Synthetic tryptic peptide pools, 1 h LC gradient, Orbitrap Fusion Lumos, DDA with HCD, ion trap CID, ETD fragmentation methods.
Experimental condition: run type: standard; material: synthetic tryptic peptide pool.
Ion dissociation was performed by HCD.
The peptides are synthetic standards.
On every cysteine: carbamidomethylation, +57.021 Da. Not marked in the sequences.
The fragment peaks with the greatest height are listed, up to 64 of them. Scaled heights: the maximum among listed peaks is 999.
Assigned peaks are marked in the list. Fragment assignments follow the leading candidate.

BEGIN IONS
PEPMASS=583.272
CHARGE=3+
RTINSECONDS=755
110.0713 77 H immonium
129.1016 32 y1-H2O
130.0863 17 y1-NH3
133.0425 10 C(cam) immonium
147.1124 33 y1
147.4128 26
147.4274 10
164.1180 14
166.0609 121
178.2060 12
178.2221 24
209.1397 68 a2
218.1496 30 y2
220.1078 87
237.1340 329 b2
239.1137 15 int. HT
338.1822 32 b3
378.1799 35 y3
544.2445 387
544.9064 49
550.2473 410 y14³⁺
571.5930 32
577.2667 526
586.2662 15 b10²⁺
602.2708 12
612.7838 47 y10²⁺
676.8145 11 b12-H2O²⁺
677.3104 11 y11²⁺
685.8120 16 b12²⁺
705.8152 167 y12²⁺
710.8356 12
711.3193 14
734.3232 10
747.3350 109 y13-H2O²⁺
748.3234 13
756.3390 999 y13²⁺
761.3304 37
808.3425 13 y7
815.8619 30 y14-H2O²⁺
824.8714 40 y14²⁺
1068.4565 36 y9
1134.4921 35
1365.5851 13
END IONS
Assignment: VHTGERPYACAQCAK (0.99)
Chemical formula: C72H114N24O23S2
Calculated mass: 1746.7930 Da
Explained intensity: 64%
Bonds covered: 11 of 14
Order not fixed by the main ion series: P7-Y8, A9-C10, A11-Q12